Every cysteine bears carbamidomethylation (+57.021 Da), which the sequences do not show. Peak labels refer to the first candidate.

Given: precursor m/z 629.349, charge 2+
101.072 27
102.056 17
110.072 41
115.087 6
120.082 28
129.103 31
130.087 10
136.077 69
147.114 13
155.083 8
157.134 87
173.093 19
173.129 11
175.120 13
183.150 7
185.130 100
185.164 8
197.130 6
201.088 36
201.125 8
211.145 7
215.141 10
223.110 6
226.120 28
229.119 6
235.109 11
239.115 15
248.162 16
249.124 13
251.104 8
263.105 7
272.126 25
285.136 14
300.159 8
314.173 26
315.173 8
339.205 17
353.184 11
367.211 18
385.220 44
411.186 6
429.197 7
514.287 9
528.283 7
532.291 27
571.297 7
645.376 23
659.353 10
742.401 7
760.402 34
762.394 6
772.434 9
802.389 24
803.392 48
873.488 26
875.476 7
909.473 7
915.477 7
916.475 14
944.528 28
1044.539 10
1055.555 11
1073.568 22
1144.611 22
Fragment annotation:
147.114  y1+ +K
248.162  y2+ +T
385.220  y3+ +H
532.291  y4+ +F
645.376  y5+ +I
760.402  y6+ +D
944.528  y8+ +AL
1073.568  y9+ +E
1144.611  y10+ +A
185.130  b2+ +IA
314.173  b3+ +E
129.103  y1-H2O+
130.087  y1-NH3+
367.211  y3-H2O+
1055.555  y9-H2O+
528.283  y9-H2O++
157.134  a2+
173.093  int. AE-CO
201.088  int. AE
201.125  int. LD-CO
229.119  int. LD
239.115  int. HT
272.126  int. AEA
285.136  int. FH
300.159  int. ALD
429.197  int. EALD
102.056  immonium E
110.072  immonium H
120.082  immonium F
Top hit: IAEALDIFHTK - very strong, 99%
Formula: C58H92N14O17 | Calculated mass: 1256.6765 Da | Explained intensity: 61% | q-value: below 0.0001 | Organism: Candida albicans | Precursor neutral mass: 1256.683 Da | Stretches of unproven order: A4-L5

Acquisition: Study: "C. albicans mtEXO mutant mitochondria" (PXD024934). This one is from Candida albicans. Digestion enzyme: trypsin. Acquired on LTQ Orbitrap Elite with HCD.